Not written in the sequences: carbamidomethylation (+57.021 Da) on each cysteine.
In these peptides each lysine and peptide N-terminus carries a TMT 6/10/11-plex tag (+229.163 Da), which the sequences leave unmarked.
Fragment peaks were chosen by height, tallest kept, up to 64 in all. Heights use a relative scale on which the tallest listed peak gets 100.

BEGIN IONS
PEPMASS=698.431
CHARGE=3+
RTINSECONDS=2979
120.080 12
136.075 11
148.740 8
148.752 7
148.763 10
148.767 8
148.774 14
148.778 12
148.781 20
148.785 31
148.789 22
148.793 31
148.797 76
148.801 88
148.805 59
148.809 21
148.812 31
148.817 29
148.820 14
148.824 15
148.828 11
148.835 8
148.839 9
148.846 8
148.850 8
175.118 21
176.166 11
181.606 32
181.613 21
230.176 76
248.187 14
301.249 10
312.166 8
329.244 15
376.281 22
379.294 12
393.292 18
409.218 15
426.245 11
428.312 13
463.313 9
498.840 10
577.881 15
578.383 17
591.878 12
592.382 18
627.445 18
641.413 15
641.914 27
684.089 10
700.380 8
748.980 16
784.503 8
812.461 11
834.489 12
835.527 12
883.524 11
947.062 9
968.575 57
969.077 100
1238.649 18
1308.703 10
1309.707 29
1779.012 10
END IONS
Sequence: VVKPGGWVITATPGPR - high
Molecular formula: C92[13C]8H163N23[15N]2O23
Intensity explained: 13%
Backbone bonds with an ion: 8 of 15
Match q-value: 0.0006
Organism: Escherichia coli
Matched peaks: 175.118 [y1], 301.249 [a1], 312.166 [y3-NH3], 329.244 [b1], 393.292 [b3++], 409.218 [y4-NH3], 426.245 [y4], 428.312 [b2], 498.840 [b6++], 591.878 [b7++], 641.413 [b8++], 812.461 [y8], 1308.703 [y13]

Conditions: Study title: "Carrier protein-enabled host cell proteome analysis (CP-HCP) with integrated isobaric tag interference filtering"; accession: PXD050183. Sample from Escherichia coli. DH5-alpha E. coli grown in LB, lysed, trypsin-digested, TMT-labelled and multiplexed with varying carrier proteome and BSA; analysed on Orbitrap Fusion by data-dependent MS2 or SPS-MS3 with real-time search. Conditions of this sample: strain: DH5-alpha; material: cell lysate digest; medium: LB broth. The protease here was trypsin. The peptide ions were fragmented by HCD; the mass spectrometer was Orbitrap Fusion.